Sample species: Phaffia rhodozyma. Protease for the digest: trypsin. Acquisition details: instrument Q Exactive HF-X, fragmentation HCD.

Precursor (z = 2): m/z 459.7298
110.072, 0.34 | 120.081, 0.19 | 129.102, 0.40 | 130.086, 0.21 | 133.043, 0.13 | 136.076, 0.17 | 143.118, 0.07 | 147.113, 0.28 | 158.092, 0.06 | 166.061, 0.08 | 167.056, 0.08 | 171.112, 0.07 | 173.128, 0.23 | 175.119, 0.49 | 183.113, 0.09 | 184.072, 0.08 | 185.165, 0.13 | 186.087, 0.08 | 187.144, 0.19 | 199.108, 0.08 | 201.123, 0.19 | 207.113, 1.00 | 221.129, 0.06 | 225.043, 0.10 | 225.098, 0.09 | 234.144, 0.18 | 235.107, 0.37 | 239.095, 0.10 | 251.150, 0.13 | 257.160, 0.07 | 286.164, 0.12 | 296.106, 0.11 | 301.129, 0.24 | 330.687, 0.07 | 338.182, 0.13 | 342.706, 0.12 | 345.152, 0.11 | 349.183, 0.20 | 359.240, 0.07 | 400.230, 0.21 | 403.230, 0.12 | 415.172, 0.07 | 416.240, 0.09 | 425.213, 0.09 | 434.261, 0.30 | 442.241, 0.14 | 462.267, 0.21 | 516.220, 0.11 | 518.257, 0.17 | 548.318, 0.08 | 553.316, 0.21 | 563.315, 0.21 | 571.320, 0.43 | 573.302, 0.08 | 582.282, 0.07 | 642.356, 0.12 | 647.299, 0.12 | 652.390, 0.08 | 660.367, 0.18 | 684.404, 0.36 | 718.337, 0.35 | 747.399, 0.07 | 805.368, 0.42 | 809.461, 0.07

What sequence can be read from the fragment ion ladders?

At charge 2+, a precursor m/z of 459.7298 gives a neutral mass of 917.445 Da.

From the C-terminus, the y series, with water plus one proton (19.018) as its origin:
y1 175.119: +156.101 = R
y3 403.230: +228.111 = maybe D + L/I, or E + V, or M + P; order not shown
y4 518.257: +115.027 = D
y5 647.299: +129.042 = E
y6 718.337: +71.038 = A
y7 805.368: +87.031 = S
Last y ion to MH+: 113.08 = L/I

Together the steps give LSAED<228.111>R, with each open stretch written as its mass. I and L are not distinguished.

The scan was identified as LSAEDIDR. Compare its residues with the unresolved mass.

ID accounts for the 228.111 gap (calc. 228.111).
Whole peptide: calculated 917.445 Da, measured 917.445.

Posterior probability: 0.99
Explained peaks: 158.092 (y1-17), 173.128 (a2), 175.119 (y1), 183.113 (b2-18), 201.123 (b2), 403.230 (y3), 518.257 (y4), 647.299 (y5), 718.337 (y6), 805.368 (y7)